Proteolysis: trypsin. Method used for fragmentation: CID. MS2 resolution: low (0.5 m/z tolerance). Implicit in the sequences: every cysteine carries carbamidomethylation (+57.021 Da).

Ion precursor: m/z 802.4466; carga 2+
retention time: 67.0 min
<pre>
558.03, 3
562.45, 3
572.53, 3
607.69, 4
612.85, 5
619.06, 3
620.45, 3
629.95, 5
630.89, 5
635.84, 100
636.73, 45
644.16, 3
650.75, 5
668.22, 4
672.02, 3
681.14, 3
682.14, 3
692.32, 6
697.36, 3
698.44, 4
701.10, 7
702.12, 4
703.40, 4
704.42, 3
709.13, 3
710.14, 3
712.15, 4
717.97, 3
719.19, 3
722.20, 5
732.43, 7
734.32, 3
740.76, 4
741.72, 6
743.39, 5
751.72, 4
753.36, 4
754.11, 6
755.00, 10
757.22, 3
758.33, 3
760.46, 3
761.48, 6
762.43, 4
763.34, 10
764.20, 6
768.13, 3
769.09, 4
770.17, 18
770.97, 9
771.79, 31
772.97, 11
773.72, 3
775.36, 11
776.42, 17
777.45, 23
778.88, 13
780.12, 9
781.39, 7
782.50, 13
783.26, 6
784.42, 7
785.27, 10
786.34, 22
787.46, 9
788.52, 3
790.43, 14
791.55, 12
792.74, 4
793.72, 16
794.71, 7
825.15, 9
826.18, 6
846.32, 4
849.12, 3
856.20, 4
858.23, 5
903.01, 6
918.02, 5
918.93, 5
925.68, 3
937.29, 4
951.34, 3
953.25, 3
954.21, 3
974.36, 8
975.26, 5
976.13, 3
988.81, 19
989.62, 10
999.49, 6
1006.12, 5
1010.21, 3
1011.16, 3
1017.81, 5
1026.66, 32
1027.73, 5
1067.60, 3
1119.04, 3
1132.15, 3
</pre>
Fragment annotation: 635.84 y11(2+); 793.72 p-H2O(2+)
Putative IDs:
1. YGLPGYQPVVLIER (confidence 45%)